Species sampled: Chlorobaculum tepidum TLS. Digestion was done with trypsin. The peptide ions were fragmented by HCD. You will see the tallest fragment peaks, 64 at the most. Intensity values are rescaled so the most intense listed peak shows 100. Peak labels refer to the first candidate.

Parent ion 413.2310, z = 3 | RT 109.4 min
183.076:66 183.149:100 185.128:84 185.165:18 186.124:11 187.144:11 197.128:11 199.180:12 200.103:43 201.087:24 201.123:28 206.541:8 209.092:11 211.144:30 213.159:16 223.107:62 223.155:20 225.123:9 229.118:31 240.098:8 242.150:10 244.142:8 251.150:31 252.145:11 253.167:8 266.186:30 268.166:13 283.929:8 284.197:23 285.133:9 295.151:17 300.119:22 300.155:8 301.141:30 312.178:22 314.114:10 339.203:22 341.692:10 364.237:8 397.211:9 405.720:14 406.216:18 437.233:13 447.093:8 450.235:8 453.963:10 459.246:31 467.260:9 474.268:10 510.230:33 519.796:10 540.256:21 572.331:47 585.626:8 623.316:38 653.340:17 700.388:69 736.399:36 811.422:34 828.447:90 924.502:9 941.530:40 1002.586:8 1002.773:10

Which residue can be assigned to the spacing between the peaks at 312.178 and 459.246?
The two peaks differ by 147.068; this matches phenylalanine (F), residue mass 147.068.

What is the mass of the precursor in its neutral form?
Result 1236.671 Da; calc: (m/z − 1.00728) × 3.

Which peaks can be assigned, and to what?
312.178 = y2 +HR, 459.246 = y3 +F, 572.331 = y4 +L, 700.388 = y5 +Q, 828.447 = y6 +Q, 941.530 = y7 +L, 519.796 = y8++ +P, 200.103 = b2 +AQ, 295.151 = y2-NH3, 811.422 = y6-NH3, 406.216 = y6-NH3++, 924.502 = y7-NH3, 183.076 = b2-NH3, 339.203 = internal QPL, 467.260 = internal QPLQ

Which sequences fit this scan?
AQPLQQLFHR (confidence 99%)

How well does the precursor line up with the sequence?
By calculation the m/z is 413.2315, which means an error of -1.3 ppm.

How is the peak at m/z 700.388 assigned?
Identity of m/z 700.388: y5 - the last 5 residues (QLFHR), charge 1+.

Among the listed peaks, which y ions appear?
y2, y3, y4, y5, y6, y7 and y8.